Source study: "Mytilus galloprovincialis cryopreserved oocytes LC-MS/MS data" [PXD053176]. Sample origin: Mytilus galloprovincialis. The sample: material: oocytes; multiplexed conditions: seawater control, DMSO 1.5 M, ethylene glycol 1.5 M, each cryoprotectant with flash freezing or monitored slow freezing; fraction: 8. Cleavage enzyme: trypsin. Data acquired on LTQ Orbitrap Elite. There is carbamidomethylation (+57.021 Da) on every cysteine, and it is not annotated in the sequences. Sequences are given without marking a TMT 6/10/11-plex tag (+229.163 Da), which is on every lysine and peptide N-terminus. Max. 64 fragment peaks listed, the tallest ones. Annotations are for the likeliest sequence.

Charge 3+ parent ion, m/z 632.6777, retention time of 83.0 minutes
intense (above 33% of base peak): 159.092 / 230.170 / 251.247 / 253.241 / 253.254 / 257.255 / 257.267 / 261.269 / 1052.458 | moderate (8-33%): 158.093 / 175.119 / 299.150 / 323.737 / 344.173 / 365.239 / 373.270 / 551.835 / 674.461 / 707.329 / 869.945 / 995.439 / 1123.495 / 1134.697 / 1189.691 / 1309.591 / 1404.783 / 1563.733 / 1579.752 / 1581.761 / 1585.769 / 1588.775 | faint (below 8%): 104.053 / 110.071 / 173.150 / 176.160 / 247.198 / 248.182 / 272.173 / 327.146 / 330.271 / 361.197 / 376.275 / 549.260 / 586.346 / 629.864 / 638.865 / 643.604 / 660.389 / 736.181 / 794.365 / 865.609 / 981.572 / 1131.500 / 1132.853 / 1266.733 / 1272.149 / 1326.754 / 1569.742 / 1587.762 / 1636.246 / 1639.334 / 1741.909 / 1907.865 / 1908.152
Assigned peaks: 104.053: Imm-M; 158.093: y1-NH3; 159.092: Imm-W; 175.119: y1; 230.170: cleaved tag; 344.173: y2-NH3; 361.197: y2; 549.260: y4; 551.835: b8++; 586.346: b9-H2O++; 629.864: b10-H2O++; 638.865: b10++; 674.461: b2; 707.329: y6; 794.365: y7; 995.439: y10; 1052.458: y11; 1123.495: y12; 1189.691: b9; 1309.591: y14; 1404.783: b12
Candidate sequences:
#1 KSVAGGGSSSAGMWR, 99%
Mods: only the fixed ones
Chemical formula: C75[13C]8H136N22[15N]2O24S
Theoretical neutral mass: 1895.0089 Da
Matched intensity: 32%
Backbone bonds with an ion: 12 of 14
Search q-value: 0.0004